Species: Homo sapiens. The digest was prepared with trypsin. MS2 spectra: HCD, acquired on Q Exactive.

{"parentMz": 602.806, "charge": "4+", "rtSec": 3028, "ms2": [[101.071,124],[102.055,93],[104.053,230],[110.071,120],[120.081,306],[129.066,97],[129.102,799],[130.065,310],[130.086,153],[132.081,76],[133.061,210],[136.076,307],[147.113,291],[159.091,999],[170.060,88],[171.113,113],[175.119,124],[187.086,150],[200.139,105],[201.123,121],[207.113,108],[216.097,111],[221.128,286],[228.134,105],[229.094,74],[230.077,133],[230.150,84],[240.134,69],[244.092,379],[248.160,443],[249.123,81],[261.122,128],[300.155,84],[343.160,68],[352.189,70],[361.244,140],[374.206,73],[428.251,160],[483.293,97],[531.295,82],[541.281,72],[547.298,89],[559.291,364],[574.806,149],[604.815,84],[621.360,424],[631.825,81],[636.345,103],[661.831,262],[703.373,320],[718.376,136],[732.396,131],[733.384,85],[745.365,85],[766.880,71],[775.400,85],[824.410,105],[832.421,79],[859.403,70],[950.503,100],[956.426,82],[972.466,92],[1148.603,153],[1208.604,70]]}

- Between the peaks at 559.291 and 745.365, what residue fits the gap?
  Observed difference: 186.074. Matching residue: tryptophan (W). Residue mass: 186.079.

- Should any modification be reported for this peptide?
  Nope.

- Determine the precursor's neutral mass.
  Taking the proton mass 1.00728 off the m/z and then multiplying by 4 gives 2407.195 Da.

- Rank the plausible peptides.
  KLGEMWNNLNDSEKQPYITK - firm

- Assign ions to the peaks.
  y1: 147.113
y2: 248.160
y3: 361.244
y5: 621.360
y9²⁺: 547.298
y10: 1208.604
y10²⁺: 604.815
y11²⁺: 661.831
y12²⁺: 718.376
y13²⁺: 775.400
y14²⁺: 832.421
b4: 428.251
b5: 559.291
b6: 745.365
b7: 859.403
y1-H2O: 129.102
y1-NH3: 130.086
y2-H2O: 230.150
y6-NH3: 732.396
y13-NH3²⁺: 766.880
b5-H2O: 541.281
b8-NH3: 956.426
a5: 531.295
int LG: 171.113
int NL-CO: 200.139
int NL: 228.134
int NN: 229.094
int ND: 230.077
int PY: 261.122
int LGE: 300.155
int LND: 343.160
int PYI: 374.206
imm. Q: 101.071
imm. E: 102.055
imm. M: 104.053
imm. Y: 136.076
imm. W: 159.091